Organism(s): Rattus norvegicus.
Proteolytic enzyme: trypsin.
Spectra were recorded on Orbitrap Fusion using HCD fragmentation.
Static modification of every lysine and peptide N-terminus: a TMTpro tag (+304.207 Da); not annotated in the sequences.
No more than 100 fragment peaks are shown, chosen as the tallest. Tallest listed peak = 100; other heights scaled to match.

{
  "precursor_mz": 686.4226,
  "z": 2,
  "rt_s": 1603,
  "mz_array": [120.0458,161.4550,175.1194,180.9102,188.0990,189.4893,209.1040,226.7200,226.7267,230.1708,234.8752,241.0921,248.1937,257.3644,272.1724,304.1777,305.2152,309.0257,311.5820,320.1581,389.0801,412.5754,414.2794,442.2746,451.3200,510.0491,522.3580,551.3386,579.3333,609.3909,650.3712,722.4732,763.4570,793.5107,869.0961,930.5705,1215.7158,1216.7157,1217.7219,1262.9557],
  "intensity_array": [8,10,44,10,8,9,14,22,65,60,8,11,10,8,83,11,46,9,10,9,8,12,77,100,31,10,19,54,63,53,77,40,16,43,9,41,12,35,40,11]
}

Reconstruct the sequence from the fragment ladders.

The neutral mass of the precursor (m/z 686.4226, 2+) is 1370.831 Da.

y series, C-terminal residue first, counted from water plus a proton (19.018):
y1 451.3200: +432.3022 = K(+304.21)
y2 522.3580: +71.0380 = A
y3 609.3909: +87.0329 = S
y4 722.4732: +113.0823 = L/I
y5 793.5107: +71.0375 = A
y6 930.5705: +137.0598 = H
Last y -> MH+ (whole peptide): 441.27 = H with the terminal +304.21

b ladder as read from the N-terminus, with a proton (1.007) as the base:
b1 442.2746: +441.2673 = H with the terminal +304.21
b2 579.3333: +137.0587 = H
b3 650.3712: +71.0379 = A
b4 763.4570: +113.0858 = L/I
Step from the final b ion to the whole peptide (MH+ - H2O): 590.37 = a gap (residues unknown)

The matched sequence, HHAISAK, has a theoretical mass of 1370.828 Da. The steps do not tell L from I, so the letters chosen there are not shown by the ladders.

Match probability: 0.99
Assigned peaks:
209.1040: internal HA
305.2152: intact tag
414.2794: a1+
442.2746: b1+
451.3200: y1+
522.3580: y2+
551.3386: a2+
579.3333: b2+
609.3909: y3+
650.3712: b3+
722.4732: y4+
763.4570: b4+
793.5107: y5+
930.5705: y6+